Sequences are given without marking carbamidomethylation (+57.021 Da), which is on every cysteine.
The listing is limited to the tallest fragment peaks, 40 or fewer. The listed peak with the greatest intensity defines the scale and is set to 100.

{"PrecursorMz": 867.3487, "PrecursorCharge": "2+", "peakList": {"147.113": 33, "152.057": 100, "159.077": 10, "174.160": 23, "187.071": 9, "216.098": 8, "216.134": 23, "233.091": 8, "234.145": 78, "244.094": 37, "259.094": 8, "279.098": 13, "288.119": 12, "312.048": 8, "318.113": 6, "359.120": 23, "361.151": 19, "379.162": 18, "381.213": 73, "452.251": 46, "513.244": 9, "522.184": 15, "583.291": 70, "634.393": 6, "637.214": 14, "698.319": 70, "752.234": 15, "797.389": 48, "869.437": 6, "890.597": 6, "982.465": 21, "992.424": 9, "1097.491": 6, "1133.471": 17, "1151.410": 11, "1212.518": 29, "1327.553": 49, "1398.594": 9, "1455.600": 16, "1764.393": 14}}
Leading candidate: YN(deam)GADDDNAVDMAFSK - 0.95
Modifications: deamidation on N2 | Chemical formula: C72H104N18O30S | Calculated mass: 1732.6886 Da | Precursor error: -3.3 ppm | Matched intensity: 73% | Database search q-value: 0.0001 | Source protein: DNA topoisomerase 2 top-2 (top-2, Q23670) | Location: 675-690 | Protein's organism: Caenorhabditis elegans | Measured neutral mass: 1732.683 Da | Residues whose order the peaks leave open: Y1-N2, N8-A9
Fragment annotation: 147.113 (y1) | 159.077 (internal AD-CO) | 187.071 (internal AD) | 216.134 (y2-H2O) | 234.145 (y2) | 244.094 (internal N(deam)GA) | 279.098 (b2) | 318.113 (b3-H2O) | 359.120 (internal N(deam)GAD) | 381.213 (y3) | 452.251 (y4) | 522.184 (b5) | 583.291 (y5) | 637.214 (b6) | 698.319 (y6) | 752.234 (b7) | 797.389 (y7) | 982.465 (y9) | 1097.491 (y10) | 1151.410 (b11) | 1212.518 (y11) | 1327.553 (y12) | 1398.594 (y13) | 1455.600 (y14)

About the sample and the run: Species sampled: Caenorhabditis elegans. Conditions of this sample: material: whole worm lysate, RNA bait pulldown; time: gravid adult; medium: NGM plates with E. coli HB101. Digestion enzyme: trypsin. The mass spectrometer used for acquisition was Q Exactive. These are deconvoluted peaks, so an ion of higher charge, the precursor included, can appear at its 1+ m/z.